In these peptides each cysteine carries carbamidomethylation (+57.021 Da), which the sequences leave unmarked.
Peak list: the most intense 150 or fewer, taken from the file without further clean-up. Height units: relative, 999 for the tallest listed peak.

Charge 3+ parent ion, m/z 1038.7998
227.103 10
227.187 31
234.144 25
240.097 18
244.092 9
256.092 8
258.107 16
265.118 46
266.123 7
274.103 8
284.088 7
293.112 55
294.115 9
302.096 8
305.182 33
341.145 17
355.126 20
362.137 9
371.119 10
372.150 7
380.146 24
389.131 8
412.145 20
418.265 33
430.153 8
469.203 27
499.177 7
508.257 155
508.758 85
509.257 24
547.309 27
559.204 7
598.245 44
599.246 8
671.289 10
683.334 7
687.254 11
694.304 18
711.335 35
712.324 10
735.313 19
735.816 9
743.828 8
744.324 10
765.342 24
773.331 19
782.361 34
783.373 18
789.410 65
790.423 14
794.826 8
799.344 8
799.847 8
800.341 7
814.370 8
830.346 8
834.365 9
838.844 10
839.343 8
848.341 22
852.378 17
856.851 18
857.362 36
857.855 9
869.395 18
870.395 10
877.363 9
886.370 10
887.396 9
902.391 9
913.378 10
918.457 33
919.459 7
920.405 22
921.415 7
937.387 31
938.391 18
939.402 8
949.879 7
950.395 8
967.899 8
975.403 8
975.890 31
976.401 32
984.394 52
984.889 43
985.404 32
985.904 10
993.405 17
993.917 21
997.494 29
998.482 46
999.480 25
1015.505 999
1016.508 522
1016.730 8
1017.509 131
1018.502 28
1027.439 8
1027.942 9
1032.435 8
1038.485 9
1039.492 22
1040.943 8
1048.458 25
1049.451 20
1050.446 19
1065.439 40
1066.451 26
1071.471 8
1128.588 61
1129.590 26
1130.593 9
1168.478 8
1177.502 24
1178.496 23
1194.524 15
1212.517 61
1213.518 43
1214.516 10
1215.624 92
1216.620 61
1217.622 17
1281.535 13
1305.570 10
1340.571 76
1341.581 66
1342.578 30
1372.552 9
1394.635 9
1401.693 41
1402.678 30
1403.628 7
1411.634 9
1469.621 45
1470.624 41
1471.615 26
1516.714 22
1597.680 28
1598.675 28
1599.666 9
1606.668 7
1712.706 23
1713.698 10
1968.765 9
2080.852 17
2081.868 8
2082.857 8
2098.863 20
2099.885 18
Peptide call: YESFCLHQFQEQDGESIPENQELASK isolated at M+1 (very likely)
Modified residues: only the fixed ones
Elemental formula: C134H197N35O49S
Monoisotopic mass: 3112.3720 Da
Intensity explained: 80%
Backbone bonds with an ion: 19 of 25
Source protein: Zinc finger and SCAN domain-containing protein 31 (ZSCAN31, Q96LW9)
Organism: Homo sapiens
Precursor neutral mass: 3113.378 Da (M+1 peak)
Order taken from the database: Y1-E2, F4-C5, L6-H7, G14-E15, N20-Q21, S25-K26
Ions assigned: 1015.505 [y9], 1016.508 [y9 isotope], 508.257 [y9 2+], 1017.509 [y9 2nd isotope], 1215.624 [y11], 508.758 [y9 2+ isotope], 1340.571 [b10], 1341.581 [b10 isotope], 789.410 [y7], 1216.620 [y11 isotope], 1212.517 [b9], 1128.588 [y10], 293.112 [b2], 984.394 [b16-H2O 2+], 998.482 [y9-NH3], 265.118 [a2], 1469.621 [b11], 598.245 [b9-NH3 2+], 1213.518 [b9 isotope], 984.889 [b16-H2O 2+ isotope], 1401.693 [y13], 1470.624 [b11 isotope], 1065.439 [b8], 711.335 [int. PENQEL], 305.182 [y3], 918.457 [y8], 418.265 [y4], 937.387 [b7], 1342.578 [b10 2nd isotope], 997.494 [y9-H2O], 1598.675 [b12 isotope], 1597.680 [b12], 547.309 [y5], 469.203 [b7 2+], 1066.451 [b8 isotope], 1129.590 [y10 isotope], 1471.615 [b11 2nd isotope], 234.144 [y2], 999.480 [y9-NH3 isotope], 509.257 [y9 2+ 2nd isotope], 380.146 [b3], 1712.706 [b13], 1516.714 [y14], 848.341 [b13-NH3 2+], 2098.863 [b17], 735.313 [b11 2+], 240.097 [int. QE-H2O], 856.851 [b13 2+], 938.391 [b7 isotope], 341.145 [int. PEN], 1217.622 [y11 2nd isotope], 993.405 [b16 2+], 2080.852 [b17-H2O], 258.107 [int. QE], 1194.524 [b9-H2O], 687.254 [b5], 1713.698 [b13 isotope], 227.103 [int. PE], 1214.516 [b9 2nd isotope], 244.092 [int. QD], 1968.765 [b16-NH3], 887.396 [y16 2+], 1130.593 [y10 2nd isotope], 1599.666 [b12 2nd isotope], 362.137 [b3-H2O], 294.115 [b2 isotope], 735.816 [b11 2+ isotope], 1040.943 [b17-H2O 2+], 814.370 [y15-NH3 2+], 799.344 [b12 2+], 2082.857 [b17-H2O 2nd isotope], 256.092 [int. GES-H2O], 799.847 [b12 2+ isotope], 2081.868 [b17-H2O isotope], 389.131 [int. DGES], 302.096 [int. DGE], 274.103 [int. GES], 939.402 [b7 2nd isotope], 919.459 [y8 isotope], 949.879 [b15 2+], 800.341 [b12 2+ 2nd isotope], 266.123 [int. HQ], 284.088 [int. DGE-H2O], 372.150 [int. ENQ]

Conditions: Material from Homo sapiens was analysed. Enzyme: trypsin. Ions fragmented via HCD.